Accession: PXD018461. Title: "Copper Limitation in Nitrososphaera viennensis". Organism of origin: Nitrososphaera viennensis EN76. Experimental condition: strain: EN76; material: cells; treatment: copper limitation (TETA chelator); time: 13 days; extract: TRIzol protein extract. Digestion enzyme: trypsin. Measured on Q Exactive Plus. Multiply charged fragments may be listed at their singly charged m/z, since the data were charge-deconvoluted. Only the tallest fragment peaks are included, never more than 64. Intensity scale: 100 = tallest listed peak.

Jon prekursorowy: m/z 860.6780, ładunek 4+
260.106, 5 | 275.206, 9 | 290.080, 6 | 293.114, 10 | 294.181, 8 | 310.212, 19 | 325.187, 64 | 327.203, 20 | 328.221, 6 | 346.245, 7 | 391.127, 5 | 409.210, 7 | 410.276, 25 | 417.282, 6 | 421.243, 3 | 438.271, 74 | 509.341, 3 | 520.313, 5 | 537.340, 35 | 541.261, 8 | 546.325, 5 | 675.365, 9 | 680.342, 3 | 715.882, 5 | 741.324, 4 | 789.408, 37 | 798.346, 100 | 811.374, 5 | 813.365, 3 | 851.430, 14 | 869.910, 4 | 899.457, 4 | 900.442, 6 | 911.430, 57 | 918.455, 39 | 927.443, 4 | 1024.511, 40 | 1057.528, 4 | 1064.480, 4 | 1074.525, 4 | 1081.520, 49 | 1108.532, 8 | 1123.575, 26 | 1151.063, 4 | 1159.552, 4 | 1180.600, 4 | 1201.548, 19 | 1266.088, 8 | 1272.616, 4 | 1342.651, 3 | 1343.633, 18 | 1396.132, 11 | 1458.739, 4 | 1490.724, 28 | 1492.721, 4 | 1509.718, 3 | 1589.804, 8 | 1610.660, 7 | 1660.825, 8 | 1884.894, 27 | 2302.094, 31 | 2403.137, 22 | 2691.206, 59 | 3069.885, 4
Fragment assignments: 275.206 = y2, 310.212 = b3, 325.187 = internal PIN, 327.203 = internal NLV, 346.245 = y3, 391.127 = internal C[Carbamidomethyl]ET, 417.282 = y4, 438.271 = internal IPIN, 520.313 = b5-NH3, 537.340 = b5, 541.261 = y9^2+, 546.325 = y5, 675.365 = y6, 789.408 = y7, 899.457 = y15^2+, 900.442 = y8-H2O, 918.455 = y8, 1064.480 = y9-NH3, 1081.520 = y9, 1151.063 = y20^2+, 1180.600 = y10, 1266.088 = y22^2+, 1343.633 = y11, 1490.724 = y12, 1589.804 = y13, 1660.825 = y14, 2691.206 = y23
Candidate: VIPINLVC[Carbamidomethyl]ETGMTDVHAVFYVYENEEAAKK [firm, 99%]
PTMs: carbamidomethylation on C8
Formula: C154H239N37O48S2
Calculated monoisotopic mass: 3438.6840 Da
Mass error: -0.3 ppm
Bond coverage: 19 of 29
From protein: 30S ribosomal protein S24e (rps24e, A0A060HRP0)
Location: 53-82
Species: Nitrososphaera viennensis
Precursor neutral mass: 3438.683 Da